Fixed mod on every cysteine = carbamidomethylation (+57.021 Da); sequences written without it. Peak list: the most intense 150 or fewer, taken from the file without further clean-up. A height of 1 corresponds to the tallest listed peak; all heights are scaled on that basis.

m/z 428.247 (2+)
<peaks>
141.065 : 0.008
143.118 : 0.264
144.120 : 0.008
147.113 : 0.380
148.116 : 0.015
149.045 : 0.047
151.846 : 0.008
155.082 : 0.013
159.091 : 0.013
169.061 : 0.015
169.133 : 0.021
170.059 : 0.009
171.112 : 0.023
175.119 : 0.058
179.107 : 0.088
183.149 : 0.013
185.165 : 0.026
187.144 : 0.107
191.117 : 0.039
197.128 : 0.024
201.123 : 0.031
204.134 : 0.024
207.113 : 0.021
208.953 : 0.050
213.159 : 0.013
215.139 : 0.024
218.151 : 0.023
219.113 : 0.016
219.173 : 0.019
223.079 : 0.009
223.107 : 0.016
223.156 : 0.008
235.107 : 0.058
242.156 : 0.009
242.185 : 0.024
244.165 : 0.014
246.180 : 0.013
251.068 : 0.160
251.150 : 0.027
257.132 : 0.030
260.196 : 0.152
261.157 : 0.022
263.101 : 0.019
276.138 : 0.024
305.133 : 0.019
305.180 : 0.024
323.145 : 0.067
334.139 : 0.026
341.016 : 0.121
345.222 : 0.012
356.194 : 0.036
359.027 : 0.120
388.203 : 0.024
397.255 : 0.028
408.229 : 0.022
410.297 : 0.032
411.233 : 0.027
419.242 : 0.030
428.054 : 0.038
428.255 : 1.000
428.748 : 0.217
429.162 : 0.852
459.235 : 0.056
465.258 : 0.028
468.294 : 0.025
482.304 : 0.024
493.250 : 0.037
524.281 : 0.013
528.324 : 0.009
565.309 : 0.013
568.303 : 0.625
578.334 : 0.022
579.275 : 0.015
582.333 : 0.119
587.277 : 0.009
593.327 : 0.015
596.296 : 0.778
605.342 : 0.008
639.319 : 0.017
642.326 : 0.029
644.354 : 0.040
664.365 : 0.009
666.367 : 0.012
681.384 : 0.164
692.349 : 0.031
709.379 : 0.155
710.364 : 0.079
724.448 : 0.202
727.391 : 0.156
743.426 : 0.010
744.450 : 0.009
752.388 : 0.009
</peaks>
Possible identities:
1. MK[Methyl]NAHLK (90%)
Theoretical neutral mass: 854.4796 Da | Bond coverage: 6 of 6 | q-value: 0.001 | From protein: Complement component C9 (C9, P02748) | Position in protein: 484-490 | Organism: Homo sapiens | Stretches of unproven order: none
Interpreted peaks: 147.113 -> y_1 +K, 260.196 -> y_2 +L, 397.255 -> y_3 +H, 468.294 -> y_4 +A, 582.333 -> y_5 +N, 724.448 -> y_6 +K[Methyl], 388.203 -> b_3 +MK[Methyl]N, 459.235 -> b_4 +A, 596.296 -> b_5 +H, 709.379 -> b_6 +L, 242.185 -> y_2-H2O, 565.309 -> y_5-NH3, 257.132 -> b_2-NH3, 579.275 -> b_5-NH3, 692.349 -> b_6-NH3, 568.303 -> a_5, 681.384 -> a_6, 419.242 -> precursor-H2O^2+, 323.145 -> NAH internal, 465.258 -> K[Methyl]NAH internal, 148.116 -> y_1 iso1

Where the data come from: The sample material stems from Homo sapiens. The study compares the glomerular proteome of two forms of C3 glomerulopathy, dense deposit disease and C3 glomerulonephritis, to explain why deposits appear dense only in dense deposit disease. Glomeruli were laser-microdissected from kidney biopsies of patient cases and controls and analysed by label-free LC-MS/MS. The proteins were cleaved with trypsin.